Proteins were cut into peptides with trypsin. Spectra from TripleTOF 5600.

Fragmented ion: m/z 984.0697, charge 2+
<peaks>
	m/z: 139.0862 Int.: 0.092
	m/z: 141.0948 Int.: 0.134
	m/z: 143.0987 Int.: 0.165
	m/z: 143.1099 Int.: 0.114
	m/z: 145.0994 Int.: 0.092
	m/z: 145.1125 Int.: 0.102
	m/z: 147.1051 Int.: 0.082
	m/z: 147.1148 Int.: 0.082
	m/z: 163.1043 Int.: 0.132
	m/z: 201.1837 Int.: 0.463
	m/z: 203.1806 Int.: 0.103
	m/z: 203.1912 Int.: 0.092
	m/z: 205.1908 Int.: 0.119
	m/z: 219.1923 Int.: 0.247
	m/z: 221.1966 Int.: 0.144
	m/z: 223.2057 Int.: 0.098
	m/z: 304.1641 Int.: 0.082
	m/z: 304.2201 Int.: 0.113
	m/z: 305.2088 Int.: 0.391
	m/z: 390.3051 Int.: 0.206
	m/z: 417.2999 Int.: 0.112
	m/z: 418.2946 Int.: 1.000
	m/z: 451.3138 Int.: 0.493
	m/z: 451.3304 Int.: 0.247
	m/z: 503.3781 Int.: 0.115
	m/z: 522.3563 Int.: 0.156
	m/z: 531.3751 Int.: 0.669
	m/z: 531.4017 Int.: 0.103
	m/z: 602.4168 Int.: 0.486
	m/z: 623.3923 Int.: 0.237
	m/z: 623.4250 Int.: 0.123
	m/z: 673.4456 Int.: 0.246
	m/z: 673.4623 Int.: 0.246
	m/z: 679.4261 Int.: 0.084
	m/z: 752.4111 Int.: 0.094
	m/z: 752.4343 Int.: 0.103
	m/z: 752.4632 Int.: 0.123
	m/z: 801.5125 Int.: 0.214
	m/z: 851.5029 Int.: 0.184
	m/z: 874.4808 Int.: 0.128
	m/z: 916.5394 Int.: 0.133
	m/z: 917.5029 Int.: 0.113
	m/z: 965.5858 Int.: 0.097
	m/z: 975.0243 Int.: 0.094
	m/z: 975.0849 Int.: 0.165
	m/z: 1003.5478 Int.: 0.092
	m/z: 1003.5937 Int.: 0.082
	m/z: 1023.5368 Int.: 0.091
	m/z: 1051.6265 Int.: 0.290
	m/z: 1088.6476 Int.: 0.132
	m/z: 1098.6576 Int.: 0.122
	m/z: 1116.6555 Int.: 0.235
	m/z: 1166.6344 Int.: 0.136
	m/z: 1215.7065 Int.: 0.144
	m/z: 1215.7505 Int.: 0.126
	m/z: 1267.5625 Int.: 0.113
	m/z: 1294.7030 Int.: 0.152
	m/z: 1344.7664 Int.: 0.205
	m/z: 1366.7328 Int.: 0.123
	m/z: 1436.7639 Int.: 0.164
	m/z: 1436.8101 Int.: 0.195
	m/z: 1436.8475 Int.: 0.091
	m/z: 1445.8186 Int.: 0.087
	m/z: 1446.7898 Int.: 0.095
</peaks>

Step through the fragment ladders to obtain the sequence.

Precursor neutral mass is 1966.125 Da (m/z 984.0697, charge state 2+).

The y ions, taken from the C-terminus, build up from water plus a proton (19.018):
y1 451.3138: +432.2960 = K(+304.21)
y2 522.3563: +71.0425 = A
y3 623.3923: +101.0360 = T
y4 752.4343: +129.0420 = E
y5 851.5029: +99.0686 = V
y7 1051.6265: +200.1236 = tentatively L/I + S, or T + V, order unknown
y8 1166.6344: +115.0079 = D
y9 1294.7030: +128.0686 = Q
The last y ion falls 672.43 short of MH+, which corresponds to residues left unassigned

From a start of one proton (1.007), the b ions read from the N-terminal end:
b1 418.2946: +417.2873 = L/I with the terminal +304.21
b2 531.3751: +113.0805 = L/I
b3 602.4168: +71.0417 = A
b4 673.4623: +71.0455 = A
b5 801.5125: +128.0502 = Q
b6 916.5394: +115.0269 = D
b8 1116.6555: +200.1161 = tentatively L/I + S, or T + V, order unknown
b9 1215.7065: +99.0510 = V
b10 1344.7664: +129.0599 = E
b11 1445.8186: +101.0522 = T
Last b ion to MH+ minus water: 503.30 = residues left unassigned

From these steps alone: [iTRAQ8plex]-LLAAQD{200.1161}VETAK[iTRAQ8plex]. I and L are not distinguished.

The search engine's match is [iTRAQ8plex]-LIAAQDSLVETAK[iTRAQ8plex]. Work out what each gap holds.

Gap 200.1161 -> SL (200.116)
Calculated mass 1966.156 Da; observed 1966.125 Da.

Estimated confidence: 0.99
Marked peaks:
305.2088 → tag ion
390.3051 → a1
418.2946 → b1
451.3138 → y1
503.3781 → a2
522.3563 → y2
531.3751 → b2
602.4168 → b3
623.3923 → y3
673.4623 → b4
752.4343 → y4
801.5125 → b5
851.5029 → y5
916.5394 → b6
975.0849 → parent-H2O^2+
1003.5937 → b7
1051.6265 → y7
1088.6476 → a8
1098.6576 → b8-H2O
1116.6555 → b8
1166.6344 → y8
1215.7065 → b9
1294.7030 → y9
1344.7664 → b10
1436.8101 → y11
1445.8186 → b11